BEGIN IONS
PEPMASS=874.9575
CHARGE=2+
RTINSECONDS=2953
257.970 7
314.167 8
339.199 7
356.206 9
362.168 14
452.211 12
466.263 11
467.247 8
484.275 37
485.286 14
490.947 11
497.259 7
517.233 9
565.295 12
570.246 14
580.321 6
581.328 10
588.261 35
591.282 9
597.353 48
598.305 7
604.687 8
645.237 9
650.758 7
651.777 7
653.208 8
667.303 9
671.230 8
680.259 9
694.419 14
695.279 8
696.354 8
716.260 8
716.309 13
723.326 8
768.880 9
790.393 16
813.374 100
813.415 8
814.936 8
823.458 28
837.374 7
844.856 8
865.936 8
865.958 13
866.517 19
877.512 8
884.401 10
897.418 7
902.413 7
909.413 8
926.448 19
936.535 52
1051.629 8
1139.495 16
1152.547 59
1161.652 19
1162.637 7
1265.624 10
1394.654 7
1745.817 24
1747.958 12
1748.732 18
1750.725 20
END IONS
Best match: QLIELPELPQPESAGQ [very strong]
Molecular formula: C77H125N19O27
Monoisotopic mass: 1747.8992 Da
Mass error: +0.7 ppm
Share of listed intensity explained: 56%
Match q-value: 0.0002
Cleavage: one end was not made by the enzyme
Residues the ladder does not order: Q1-I3, P11-E12, S13-Q16
Fragment assignments: 813.37 is y8 | 1152.55 is y11 | 936.54 is b8 | 597.35 is b5 | 484.28 is b4 | 588.26 is y6 | 823.46 is b7 | 926.45 is y9 | 1161.65 is b10 | 570.25 is y6-H2O | 694.42 is b6 | 362.17 is y4 | 865.96 is precursor-H2O^2 | 716.31 is y7 | 565.30 is internal PELPQ | 452.21 is internal PQPE | 466.26 is b4-H2O | 1265.62 is y12 | 467.25 is b4-NH3 | 1394.65 is y13 | 339.20 is internal LPQ

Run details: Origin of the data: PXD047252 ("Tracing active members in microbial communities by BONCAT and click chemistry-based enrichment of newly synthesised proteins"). The study covers Saccharomyces cerevisiae and Escherichia coli str. K-12 substr. W3110. Sample conditions: extract: newly synthesised protein eluate (amino acid-blocked streptavidin beads). Digest: trypsin. The instrument used was Bruker Daltonics timsTOF series.